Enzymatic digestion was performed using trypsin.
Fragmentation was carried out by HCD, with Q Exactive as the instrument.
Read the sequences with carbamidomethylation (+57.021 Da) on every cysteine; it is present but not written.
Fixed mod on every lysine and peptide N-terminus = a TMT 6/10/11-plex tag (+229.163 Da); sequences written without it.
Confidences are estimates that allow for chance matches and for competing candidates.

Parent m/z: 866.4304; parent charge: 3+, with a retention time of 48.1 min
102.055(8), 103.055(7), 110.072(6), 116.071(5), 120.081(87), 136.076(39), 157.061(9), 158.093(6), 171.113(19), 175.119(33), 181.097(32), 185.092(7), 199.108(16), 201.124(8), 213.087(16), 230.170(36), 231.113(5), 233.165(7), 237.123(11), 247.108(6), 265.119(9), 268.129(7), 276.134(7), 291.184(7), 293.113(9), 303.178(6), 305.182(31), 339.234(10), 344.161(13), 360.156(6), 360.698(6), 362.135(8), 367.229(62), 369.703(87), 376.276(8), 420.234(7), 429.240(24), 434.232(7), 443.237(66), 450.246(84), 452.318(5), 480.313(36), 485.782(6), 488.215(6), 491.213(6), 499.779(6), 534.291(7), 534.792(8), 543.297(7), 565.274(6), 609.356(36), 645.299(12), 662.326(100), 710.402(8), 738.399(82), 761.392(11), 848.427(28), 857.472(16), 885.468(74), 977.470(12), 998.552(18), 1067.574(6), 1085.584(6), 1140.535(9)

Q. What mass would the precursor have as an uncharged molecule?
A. 2596.269 Da, which is the difference m/z − 1.00728 multiplied by 3.

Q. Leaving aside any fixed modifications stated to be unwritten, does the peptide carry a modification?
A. No, there is none to report.

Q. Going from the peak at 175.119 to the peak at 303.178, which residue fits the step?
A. Observed 128.059, residue mass 128.059, matched to glutamine (Q).

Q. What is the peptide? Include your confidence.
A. {"HIEEFISSSPTYESVPDFQR": "99%"}

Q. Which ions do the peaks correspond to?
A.
- 662.33: y5
- 120.08: imm. F
- 369.70: b4++
- 450.25: y3
- 738.40: b4
- 885.47: b5
- 443.24: b5++
- 367.23: b1
- 136.08: imm. Y
- 230.17: tag ion
- 609.36: b3
- 480.31: b2
- 175.12: y1
- 181.10: PT-H2O internal
- 305.18: b3++
- 848.43: y7
- 171.11: PT-CO internal
- 998.55: b6
- 857.47: a5
- 213.09: PD internal
- 199.11: PT internal
- 645.30: y5-NH3
- 977.47: y8
- 237.12: TY-CO internal
- 761.39: y6
- 339.23: a1
- 293.11: YE internal
- 265.12: TY internal
- 1140.54: y9
- 102.06: imm. E
- 201.12: IS internal
- 534.79: b7-H2O++ 13C
- 710.40: a4
- 276.13: FQ internal
- 185.09: SP internal
- 534.29: b7-H2O++
- 434.23: b5-H2O++
- 543.30: b7++
- 158.09: y1-NH3
- 491.21: PTYE internal
- 303.18: y2
- 1067.57: b7-H2O
- 565.27: y4
- 247.11: TY-H2O internal
- 110.07: imm. H
- 488.22: PDFQ internal
- 1085.58: b7
- 499.78: b6++
- 360.70: b4-H2O++
- 360.16: PDF internal
- 452.32: a2

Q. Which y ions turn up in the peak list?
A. y1, y2, y3, y4, y5, y6, y7, y8 and y9.

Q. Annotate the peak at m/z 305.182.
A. The peak at m/z 305.182 comes from b3++, that is, the first 3 residues (HIE), charge 2+.